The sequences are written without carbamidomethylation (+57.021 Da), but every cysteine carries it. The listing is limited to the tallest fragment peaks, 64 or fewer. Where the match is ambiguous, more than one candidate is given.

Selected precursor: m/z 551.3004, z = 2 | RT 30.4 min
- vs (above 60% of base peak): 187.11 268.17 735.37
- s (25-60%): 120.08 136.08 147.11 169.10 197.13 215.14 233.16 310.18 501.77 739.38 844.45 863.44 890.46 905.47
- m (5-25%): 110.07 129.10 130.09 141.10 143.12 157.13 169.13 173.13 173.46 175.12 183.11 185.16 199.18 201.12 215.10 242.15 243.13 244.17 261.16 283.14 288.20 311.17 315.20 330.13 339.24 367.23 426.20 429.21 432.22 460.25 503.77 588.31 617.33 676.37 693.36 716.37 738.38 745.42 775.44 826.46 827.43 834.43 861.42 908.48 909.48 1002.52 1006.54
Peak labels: y1 +K (147.11); y2 +Y (310.18); y6 (735.37); y7 +V (834.43); y8 +A (905.47); y9 +P (1002.52); y9++ (501.77); b2 +VP (197.13); b3 +A (268.17); b4 +V (367.23); y1-H2O (129.10); y1-NH3 (130.09); a2 (169.13); a4 (339.24); internal VPN (311.17); internal PNVD (426.20); imm(Y) (136.08)
Peptide: VPAVPNVDYK
Probability: 0.99
Other possibilities: nothing close
Modified residues: none | Formula: C51H80N12O15 | Precursor error: -0.3 ppm | Intensity explained: 39% | Backbone bonds with an ion: 6 of 9 | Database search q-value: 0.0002 | Observed mass: 1100.586 Da | Residues whose order the peaks leave open: P5-D8

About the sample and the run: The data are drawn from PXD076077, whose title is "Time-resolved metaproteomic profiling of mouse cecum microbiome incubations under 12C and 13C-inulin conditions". Digested with trypsin. Acquisition: HCD on Orbitrap Fusion.